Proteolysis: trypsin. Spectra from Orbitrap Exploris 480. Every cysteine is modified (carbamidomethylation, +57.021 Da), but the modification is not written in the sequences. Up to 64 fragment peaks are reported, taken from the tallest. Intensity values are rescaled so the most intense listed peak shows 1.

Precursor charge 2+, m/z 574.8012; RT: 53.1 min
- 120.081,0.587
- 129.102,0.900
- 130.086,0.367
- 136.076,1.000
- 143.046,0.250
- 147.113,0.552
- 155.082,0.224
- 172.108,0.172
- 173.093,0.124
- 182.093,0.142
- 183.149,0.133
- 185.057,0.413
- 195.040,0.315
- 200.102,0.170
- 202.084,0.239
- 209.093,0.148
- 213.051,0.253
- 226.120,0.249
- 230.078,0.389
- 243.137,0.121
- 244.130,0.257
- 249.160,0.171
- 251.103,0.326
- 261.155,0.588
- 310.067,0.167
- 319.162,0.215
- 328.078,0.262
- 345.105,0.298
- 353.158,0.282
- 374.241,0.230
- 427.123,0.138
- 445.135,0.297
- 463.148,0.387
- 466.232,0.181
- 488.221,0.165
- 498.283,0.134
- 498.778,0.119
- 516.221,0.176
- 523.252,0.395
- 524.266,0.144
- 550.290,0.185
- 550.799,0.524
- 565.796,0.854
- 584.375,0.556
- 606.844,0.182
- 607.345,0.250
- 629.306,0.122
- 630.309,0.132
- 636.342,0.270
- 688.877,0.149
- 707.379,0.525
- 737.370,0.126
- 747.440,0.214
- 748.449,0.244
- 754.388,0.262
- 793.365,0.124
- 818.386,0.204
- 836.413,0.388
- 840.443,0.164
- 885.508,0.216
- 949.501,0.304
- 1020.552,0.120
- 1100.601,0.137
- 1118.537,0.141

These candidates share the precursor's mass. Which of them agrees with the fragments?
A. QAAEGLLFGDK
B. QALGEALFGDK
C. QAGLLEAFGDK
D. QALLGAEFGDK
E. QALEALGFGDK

Answer: E, QALEALGFGDK. Matched b and y ion counts: 6 for A, 7 for B, 6 for C, 7 for D and 10 for E.

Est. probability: 0.99
Peak labels: 147.11: y1, 319.16: y3, 466.23: y4, 523.25: y5, 636.34: y6, 707.38: y7, 836.41: y8, 949.50: y9, 1020.55: y10, 200.10: b2, 129.10: y1-H2O, 130.09: y1-NH3, 244.13: y2-H2O, 182.09: b2-H2O, 172.11: a2, 565.80: prec-H2O^2, 120.08: imm(F)
Probably mixed in: DNDYLSQHYPILNK (3+), giving 230.08: b2, 261.16: y2, 345.11: b3, 374.24: y3, 584.38: y5, 747.44: y6